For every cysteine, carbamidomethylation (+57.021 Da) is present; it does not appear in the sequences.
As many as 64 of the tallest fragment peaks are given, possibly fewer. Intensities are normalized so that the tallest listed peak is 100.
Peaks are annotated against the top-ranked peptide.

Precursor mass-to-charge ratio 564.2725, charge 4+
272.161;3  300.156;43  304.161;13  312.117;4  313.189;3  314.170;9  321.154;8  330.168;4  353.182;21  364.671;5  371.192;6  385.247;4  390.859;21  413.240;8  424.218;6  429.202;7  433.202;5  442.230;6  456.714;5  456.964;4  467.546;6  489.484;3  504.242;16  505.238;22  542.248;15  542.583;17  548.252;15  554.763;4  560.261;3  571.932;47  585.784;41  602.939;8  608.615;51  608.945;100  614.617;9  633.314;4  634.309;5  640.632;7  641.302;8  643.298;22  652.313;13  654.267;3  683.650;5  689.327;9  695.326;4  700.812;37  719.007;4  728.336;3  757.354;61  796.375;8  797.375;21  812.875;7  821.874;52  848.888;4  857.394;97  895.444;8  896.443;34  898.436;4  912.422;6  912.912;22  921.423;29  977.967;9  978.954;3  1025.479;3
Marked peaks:
a3	272.16
b3	300.16
y2	304.16
int LQA	313.19
int AEL	314.17
y5²⁺	321.15
int ELQ-H2O	353.18
y6²⁺	364.67
int ELQ	371.19
a4	385.25
y11³⁺	390.86
b4	413.24
y12³⁺	429.20
y3	433.20
int AELQ	442.23
y13³⁺	467.55
y18⁴⁺	489.48
y4	504.24
y14³⁺	505.24
y15³⁺	548.25
y16³⁺	571.93
y11²⁺	585.78
y17³⁺	614.62
y5	641.30
y12²⁺	643.30
y18³⁺	652.31
y19³⁺	695.33
y13²⁺	700.81
y20³⁺	719.01
y6	728.34
y14²⁺	757.35
y15-H2O²⁺	812.88
y15²⁺	821.87
y16-NH3²⁺	848.89
y16²⁺	857.39
y17-H2O²⁺	912.42
y17-NH3²⁺	912.91
y17²⁺	921.42
y18²⁺	977.97
Candidate peptides:
1. VAELQAELDDSRGAASHAEER 99%
Molecular formula: C91H148N30O37
Monoisotopic mass: 2253.0622 Da
Precursor error: -0.6 ppm
Bonds covered: 15 of 20
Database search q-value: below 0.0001
From protein: Response regulator FrzS (frzS, Q1D4U9)
Position in protein: 290-310
Neutral mass: 2253.061 Da
Probable second peptide in the scan: TEVYEDLEK, charge 2, m/z 563.27; its peaks: b3 330.17, y5 633.31, y6 796.38, y7 895.44

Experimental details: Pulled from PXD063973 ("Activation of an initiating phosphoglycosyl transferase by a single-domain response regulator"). This sample is of Myxococcus xanthus DK 1622 origin. The sample: strain: DK1622 background; material: cells. Enzymatic digestion was performed using trypsin. Tandem mass spectra were obtained on Orbitrap Exploris 480 by means of HCD fragmentation.